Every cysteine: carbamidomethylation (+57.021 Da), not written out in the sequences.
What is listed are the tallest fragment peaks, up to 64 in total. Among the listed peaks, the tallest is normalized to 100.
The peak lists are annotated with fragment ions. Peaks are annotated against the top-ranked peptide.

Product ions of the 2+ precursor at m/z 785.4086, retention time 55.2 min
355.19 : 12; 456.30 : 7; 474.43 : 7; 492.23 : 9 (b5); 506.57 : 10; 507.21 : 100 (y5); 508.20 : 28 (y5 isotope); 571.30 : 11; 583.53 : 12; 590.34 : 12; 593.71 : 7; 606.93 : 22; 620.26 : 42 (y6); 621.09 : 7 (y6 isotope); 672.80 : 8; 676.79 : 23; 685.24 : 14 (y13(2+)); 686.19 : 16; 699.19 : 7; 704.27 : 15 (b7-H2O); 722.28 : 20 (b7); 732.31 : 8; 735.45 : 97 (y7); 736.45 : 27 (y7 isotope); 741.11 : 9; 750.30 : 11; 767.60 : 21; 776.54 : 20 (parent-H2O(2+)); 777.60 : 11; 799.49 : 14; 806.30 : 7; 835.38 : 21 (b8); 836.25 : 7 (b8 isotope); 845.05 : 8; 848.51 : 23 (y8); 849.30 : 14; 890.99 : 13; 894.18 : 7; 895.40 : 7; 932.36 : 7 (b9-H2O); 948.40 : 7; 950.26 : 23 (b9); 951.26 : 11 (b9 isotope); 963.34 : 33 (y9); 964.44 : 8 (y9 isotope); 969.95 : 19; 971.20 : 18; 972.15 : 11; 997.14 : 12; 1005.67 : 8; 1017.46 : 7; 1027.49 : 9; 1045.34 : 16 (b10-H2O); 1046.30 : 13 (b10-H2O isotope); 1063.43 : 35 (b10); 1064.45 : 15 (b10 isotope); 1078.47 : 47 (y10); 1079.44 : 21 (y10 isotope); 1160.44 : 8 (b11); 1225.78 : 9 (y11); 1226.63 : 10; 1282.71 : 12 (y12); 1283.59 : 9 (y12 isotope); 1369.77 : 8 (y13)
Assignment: LSSGFDDIDLPSAVK(+6.02) (confident)
PTMs: a heavy SILAC label on K15; Chemical formula: C63[13C]6H110N16O25; Protein match: Plakophilin-3 (Pkp3, Q9QY23); Location: 312-326; Observed mass: 1568.803 Da; Residues the ladder does not order: L1-S2, S12-K15

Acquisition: Sample species: Mus musculus. Sample details: treatment: pulsed SILAC heavy lysine diet. Protease used: trypsin. These are CID spectra. MS2 resolution: low (0.5 m/z tolerance).